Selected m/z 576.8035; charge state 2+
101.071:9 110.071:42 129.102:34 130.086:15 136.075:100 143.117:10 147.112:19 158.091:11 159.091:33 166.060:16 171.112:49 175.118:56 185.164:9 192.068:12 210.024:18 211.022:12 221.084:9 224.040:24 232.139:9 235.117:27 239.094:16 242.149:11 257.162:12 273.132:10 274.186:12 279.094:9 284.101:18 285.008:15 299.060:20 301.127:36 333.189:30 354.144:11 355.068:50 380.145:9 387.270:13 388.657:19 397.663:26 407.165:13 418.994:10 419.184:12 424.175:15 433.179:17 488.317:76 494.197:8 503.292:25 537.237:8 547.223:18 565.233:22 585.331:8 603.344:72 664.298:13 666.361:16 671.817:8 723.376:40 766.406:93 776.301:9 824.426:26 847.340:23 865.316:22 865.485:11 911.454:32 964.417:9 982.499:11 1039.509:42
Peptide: IGASTGYGLASR
Probability: 0.99
Calculated mass: 1151.5935 Da
Cleavages seen: 9 of 11
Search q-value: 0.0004
Order not shown by the fragments: G8-L9, A10-S11
Labelled peaks:
136.075 → Y immonium
175.118 → y1
171.112 → b2
1039.509 → y11
723.376 → y7
911.454 → y9
333.189 → y3
824.426 → y8
503.292 → y5
666.361 → y6
982.499 → y10
158.091 → y1-NH3
242.149 → b3
143.117 → a2

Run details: Proteins were subjected to digestion with trypsin. MS/MS acquired on Q Exactive HF.